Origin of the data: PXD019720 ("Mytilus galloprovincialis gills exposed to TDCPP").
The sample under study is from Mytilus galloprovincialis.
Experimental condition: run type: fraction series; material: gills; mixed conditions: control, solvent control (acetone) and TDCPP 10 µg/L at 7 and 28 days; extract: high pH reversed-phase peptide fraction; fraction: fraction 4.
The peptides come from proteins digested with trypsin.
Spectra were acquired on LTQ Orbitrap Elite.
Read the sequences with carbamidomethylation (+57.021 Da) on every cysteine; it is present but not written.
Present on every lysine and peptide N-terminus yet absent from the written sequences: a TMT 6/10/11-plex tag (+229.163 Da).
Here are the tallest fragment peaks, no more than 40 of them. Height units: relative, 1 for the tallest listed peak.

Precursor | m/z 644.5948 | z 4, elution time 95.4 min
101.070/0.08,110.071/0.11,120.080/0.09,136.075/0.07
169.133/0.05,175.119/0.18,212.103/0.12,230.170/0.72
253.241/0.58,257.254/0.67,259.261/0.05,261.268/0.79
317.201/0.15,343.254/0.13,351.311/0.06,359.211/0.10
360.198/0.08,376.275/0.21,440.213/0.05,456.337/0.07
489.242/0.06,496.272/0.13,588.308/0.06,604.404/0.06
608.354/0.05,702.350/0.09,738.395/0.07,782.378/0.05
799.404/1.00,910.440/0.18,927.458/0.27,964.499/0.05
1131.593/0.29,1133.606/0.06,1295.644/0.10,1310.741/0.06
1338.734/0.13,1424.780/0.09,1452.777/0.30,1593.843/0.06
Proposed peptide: EHIESRPLFNPVQPNVEQGR
Match confidence: very strong
Other possibilities: n/a
Modifications: only the fixed ones; Elemental formula: C110[13C]4H180N33[15N]O34; Monoisotopic mass: 2574.3506 Da; Precursor error: -0.2 ppm; Cleavages seen: 12 of 19; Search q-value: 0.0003; Precursor neutral mass: 2574.350 Da; Order taken from the database: I3-E4, S5-F9, P11-V12, Q18-G19
Peak labels:
101.070,immonium Q
110.071,immonium H
120.080,immonium F
175.119,y1
230.170,cleaved tag
359.211,b1
360.198,y3
440.213,PNVE internal
489.242,y4
496.272,b2
588.308,y5
702.350,y6
738.395,b4
782.378,y7-NH3
799.404,y7
910.440,y8-NH3
927.458,y8
964.499,b6-NH3
1310.741,a9
1338.734,b9
1424.780,a10
1452.777,b10